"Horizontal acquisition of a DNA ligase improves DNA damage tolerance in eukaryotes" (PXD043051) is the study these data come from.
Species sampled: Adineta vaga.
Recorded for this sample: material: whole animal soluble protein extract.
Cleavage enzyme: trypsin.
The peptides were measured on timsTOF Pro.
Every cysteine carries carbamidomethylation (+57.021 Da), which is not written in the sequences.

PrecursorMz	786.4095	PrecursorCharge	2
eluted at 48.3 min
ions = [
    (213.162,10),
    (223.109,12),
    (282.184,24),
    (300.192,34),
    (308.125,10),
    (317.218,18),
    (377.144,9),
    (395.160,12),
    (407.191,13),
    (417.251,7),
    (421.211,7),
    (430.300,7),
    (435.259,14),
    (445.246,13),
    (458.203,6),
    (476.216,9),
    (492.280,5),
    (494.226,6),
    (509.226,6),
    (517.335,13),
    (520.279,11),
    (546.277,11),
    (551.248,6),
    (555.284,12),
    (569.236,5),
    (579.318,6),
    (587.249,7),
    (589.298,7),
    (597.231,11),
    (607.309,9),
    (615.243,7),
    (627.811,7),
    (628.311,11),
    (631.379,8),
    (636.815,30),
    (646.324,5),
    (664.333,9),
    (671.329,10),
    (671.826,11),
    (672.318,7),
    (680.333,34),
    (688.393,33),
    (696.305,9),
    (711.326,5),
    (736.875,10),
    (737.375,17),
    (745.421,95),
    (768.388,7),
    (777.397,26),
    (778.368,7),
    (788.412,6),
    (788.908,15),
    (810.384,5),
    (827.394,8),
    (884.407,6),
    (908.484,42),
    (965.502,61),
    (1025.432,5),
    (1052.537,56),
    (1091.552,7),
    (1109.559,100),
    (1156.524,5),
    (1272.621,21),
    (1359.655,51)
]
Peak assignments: 317.22 (y3); 430.30 (y4); 517.34 (y5); 631.38 (y6); 688.39 (y7); 745.42 (y8); 908.48 (y9); 965.50 (y10); 1052.54 (y11); 1109.56 (y12); 555.28 (y12++); 1272.62 (y13); 636.82 (y13++); 1359.66 (y14); 680.33 (y14++); 736.88 (y15++); 213.16 (b2); 300.19 (b3); 520.28 (b5); 607.31 (b6); 664.33 (b7); 827.39 (b8); 884.41 (b9); 1091.55 (y12-H2O); 546.28 (y12-H2O++); 627.81 (y13-H2O++); 671.33 (y14-H2O++); 282.18 (b3-H2O); 445.25 (b4-H2O); 589.30 (b6-H2O); 646.32 (b7-H2O); 492.28 (a5); 579.32 (a6); 777.40 (precursor-H2O++); 308.13 (int(SYG)); 421.21 (int(ISYG)); 671.83 (y14-H2O++ isotope); 737.38 (y15++ isotope)
Candidates:
1) VISYGSGYGGNSLLGK (prob. 99%)
PTMs: none; Formula: C70H110N18O23; Bond coverage: 13 of 15; Observed mass: 1570.804 Da; Order not fixed by the main ion series: L14-K16